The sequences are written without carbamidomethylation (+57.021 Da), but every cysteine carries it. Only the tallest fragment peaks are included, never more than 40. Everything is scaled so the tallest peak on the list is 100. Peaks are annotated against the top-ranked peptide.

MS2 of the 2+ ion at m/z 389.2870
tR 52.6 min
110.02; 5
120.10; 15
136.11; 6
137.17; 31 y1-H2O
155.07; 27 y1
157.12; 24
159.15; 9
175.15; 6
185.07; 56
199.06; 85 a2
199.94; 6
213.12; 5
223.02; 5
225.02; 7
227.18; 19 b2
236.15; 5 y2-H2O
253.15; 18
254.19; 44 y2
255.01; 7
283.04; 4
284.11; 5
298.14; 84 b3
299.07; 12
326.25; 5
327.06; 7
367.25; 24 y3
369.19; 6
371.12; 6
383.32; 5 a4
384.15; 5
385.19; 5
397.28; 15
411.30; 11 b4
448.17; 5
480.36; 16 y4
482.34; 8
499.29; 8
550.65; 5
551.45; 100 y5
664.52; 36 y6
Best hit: LIALLVK(+8) 99%
Modified residues: a heavy SILAC label on K7
Formula: C32[13C]6H72N6[15N]2O8
Calculated mass: 776.5615 Da
Bonds covered: 6 of 6
Species: Homo sapiens
Measured neutral mass: 776.559 Da
Order taken from the database: none

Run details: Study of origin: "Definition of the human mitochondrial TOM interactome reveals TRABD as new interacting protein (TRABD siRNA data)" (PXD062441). Sample organism: Homo sapiens. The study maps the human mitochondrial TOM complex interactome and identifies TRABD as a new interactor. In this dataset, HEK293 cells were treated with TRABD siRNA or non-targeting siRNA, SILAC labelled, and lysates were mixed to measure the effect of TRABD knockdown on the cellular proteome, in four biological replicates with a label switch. Experimental condition: strain: HEK293 Flp-In T-REx; material: whole cell lysate; medium: SILAC DMEM high glucose with 10% dialyzed FBS; time: 72 h after siRNA transfection; silac mix: TRABD siRNA versus non-targeting siRNA. The proteins underwent trypsin digestion. Measured on Orbitrap Ascend (HCD). Expect fragment mass errors of up to 0.5 m/z.